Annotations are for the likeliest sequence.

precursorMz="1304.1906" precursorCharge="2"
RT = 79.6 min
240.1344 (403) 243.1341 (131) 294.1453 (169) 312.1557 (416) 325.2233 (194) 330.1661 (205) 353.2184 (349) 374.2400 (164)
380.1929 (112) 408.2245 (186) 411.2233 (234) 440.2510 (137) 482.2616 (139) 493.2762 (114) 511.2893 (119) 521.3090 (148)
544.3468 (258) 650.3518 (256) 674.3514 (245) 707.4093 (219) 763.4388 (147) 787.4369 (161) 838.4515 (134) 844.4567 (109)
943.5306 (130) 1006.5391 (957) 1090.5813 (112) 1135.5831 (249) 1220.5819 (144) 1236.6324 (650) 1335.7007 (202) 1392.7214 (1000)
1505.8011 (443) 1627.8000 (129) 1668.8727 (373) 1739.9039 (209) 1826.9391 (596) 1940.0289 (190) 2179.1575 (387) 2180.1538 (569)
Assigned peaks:
374.2400: y3 +NIK
544.3468: y5 +GI
707.4093: y6 +Y
838.4515: y7 +M
1006.5391: y9 +PA
1135.5831: y10 +E
1236.6324: y11 +T
1335.7007: y12 +V
1392.7214: y13 +G
1505.8011: y14 +L
1668.8727: y15 +Y
1739.9039: y16 +A
1826.9391: y17 +S
1940.0289: y18 +I
2179.1575: y21 +PAA
243.1341: b2 +EL
330.1661: b3 +S
312.1557: b3-H2O
411.2233: b4-H2O
650.3518: b7-H2O
763.4388: b8-H2O
240.1344: int. PAA
353.2184: int. PAAI
440.2510: int. PAAIS
511.2893: int. PAAISA
2180.1538: y21 M+1
Interpretation: ELSVPAAISAYLGVTEPAMYGINIK [0.99]
Modifications: none
Elemental formula: C119H191N27O36S
Precursor error: +0.0 ppm
Bonds covered: 17 of 24
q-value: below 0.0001
Protein: PTS trehalose transporter subunit IIBC (treB, A0A6L9JWQ5)
Observed mass: 2606.367 Da
Residues the ladder does not order: E1-L2, P5-A7, P17-A18, G21-I22, N23-K25

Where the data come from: Organism of origin: Photorhabdus laumondii. For digestion, trypsin was used. The data come from Q Exactive.